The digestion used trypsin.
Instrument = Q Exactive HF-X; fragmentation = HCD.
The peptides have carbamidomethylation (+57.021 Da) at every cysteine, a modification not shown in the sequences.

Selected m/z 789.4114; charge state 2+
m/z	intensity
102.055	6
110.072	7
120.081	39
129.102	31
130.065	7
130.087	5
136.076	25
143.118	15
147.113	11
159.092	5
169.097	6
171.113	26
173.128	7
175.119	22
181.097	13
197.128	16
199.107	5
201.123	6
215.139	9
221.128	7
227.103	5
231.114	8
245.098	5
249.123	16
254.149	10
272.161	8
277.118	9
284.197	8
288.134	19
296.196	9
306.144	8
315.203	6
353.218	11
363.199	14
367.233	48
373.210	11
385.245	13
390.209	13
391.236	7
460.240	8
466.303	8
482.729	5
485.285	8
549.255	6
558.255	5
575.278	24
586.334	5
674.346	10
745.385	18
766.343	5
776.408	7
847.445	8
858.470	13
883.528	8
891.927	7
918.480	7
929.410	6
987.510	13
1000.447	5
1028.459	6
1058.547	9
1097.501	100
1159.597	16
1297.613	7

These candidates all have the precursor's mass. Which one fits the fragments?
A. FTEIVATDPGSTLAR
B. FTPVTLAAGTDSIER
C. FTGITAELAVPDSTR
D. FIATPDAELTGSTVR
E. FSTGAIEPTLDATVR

Option C. A count of matched b and y ions gives 2 for A, 3 for B, 11 for C, 1 for D and 1 for E.

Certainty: 0.99
What each peak is: 102.055 is immonium E, 120.081 is immonium F, 175.119 is y1, 221.128 is a2, 231.114 is b2-H2O, 249.123 is b2, 254.149 is int. TGI-H2O, 272.161 is int. TGI, 284.197 is int. LAV, 288.134 is b3-H2O, 306.144 is b3, 363.199 is y3, 373.210 is int. TGIT, 558.255 is y5-NH3, 575.278 is y5, 674.346 is y6, 745.385 is y7, 858.470 is y8, 987.510 is y9, 1058.547 is y10, 1159.597 is y11